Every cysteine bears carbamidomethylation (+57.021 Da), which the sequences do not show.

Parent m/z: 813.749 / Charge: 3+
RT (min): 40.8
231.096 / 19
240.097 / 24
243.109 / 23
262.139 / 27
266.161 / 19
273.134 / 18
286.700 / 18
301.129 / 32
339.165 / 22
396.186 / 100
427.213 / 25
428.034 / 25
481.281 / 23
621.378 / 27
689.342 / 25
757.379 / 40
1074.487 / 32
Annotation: y2 +DK = 262.139 | y6 = 689.342 | y9 +EQQ = 1074.487 | b3 +QGG = 243.109 | b4-NH3 = 339.165 | b5-NH3 = 396.186 | b7-H2O = 621.378 | internal HK = 266.161
First choice: QGGLGIIHKNM(ox)SIEQQAEQVDK, probability 60%

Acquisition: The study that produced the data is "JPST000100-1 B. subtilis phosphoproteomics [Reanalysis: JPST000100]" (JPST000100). Species: Bacillus subtilis. Experimental condition: extract: phosphopeptide enrichment. Digestion: trypsin. Measured on TripleTOF 5600.